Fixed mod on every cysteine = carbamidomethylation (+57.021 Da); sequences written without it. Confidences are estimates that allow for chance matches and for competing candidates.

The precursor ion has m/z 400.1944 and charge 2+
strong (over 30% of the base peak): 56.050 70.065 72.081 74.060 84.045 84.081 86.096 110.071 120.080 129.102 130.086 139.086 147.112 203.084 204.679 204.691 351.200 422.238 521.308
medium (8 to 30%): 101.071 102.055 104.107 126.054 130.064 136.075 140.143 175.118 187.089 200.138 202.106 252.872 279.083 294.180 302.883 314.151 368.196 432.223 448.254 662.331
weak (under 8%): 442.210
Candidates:
1. M[Oxidation]MVAGFK (0.80)
2. MM[Oxidation]VAGFK (0.20)
Too few site-determining ions to place the modification firmly.
From protein: Heterogeneous nuclear ribonucleoprotein U (Hnrnpu, Q8VEK3)
Residues: 513-519
Organism: Mus musculus
Precursor neutral mass: 798.374 Da
Ion assignments for the first candidate:
- imm. V, 72.08
- imm. K-NH3, 84.08
- imm. F, 120.08
- y1-H2O, 129.10
- y1-NH3, 130.09
- y1, 147.11
- b2, 279.08
- y2, 294.18
- b3-CH4SO, 314.15
- y3, 351.20
- precursor-CH4SO^2, 368.20
- y4, 422.24
- b5-CH4SO, 442.21
- y5, 521.31

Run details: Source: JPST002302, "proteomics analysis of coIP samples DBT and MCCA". organism=Mus musculus. Recorded for this sample: treatment: anti-DBT antibody pull-down. The protease used was trypsin. Fragment spectra were generated by HCD and measured on Q Exactive.